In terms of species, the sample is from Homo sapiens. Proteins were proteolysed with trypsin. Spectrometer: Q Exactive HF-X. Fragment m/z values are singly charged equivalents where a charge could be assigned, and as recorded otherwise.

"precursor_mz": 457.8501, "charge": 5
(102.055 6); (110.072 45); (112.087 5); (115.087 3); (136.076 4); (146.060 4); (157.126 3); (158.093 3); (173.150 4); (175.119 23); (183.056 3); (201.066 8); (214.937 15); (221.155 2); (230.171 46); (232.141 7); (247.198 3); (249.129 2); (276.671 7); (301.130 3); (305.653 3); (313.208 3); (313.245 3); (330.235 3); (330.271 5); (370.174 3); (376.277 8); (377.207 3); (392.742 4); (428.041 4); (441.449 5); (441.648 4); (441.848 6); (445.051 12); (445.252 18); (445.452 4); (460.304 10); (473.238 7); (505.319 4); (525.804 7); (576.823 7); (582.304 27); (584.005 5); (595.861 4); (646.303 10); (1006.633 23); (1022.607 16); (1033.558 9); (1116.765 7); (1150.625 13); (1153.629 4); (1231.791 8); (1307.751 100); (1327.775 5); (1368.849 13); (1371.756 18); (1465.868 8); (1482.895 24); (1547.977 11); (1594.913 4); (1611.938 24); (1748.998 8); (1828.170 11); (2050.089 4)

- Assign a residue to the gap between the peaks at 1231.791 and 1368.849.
  A residue mass of 137.059, that of histidine (H), matches the observed gap of 137.058.

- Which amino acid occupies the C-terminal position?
  Arginine [R].

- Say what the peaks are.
  175.12 y1 +R, 1116.77 y5, 1231.79 y6 +D, 1368.85 y7 +H, 1482.90 y8 +N, 1611.94 y9 +E, 1749.00 y10 +H, 377.21 b1 +(+229.16)-M(+15.99), 158.09 y1-NH3, 1465.87 y8-NH3, 1594.91 y9-NH3, 473.24 b2-CH4SO, 646.30 a3, 445.05 prec-CH4SO⁵⁺, 102.06 imm E, 110.07 imm H, 112.09 imm R-NH3, 230.17 tag ion, 445.25 prec-CH4SO⁵⁺ iso1, 445.45 prec-CH4SO⁵⁺ iso2

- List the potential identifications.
  (+229.16)-M(+15.99)C(+57.02)HENHDK(+229.16)K(+229.16)LNR, very strong, 99%

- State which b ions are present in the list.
  b1.

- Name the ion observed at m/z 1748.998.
  The ion y10 gives the peak at m/z 1748.998; it corresponds to the last 10 residues (HENHDKKLNR), charge 1+.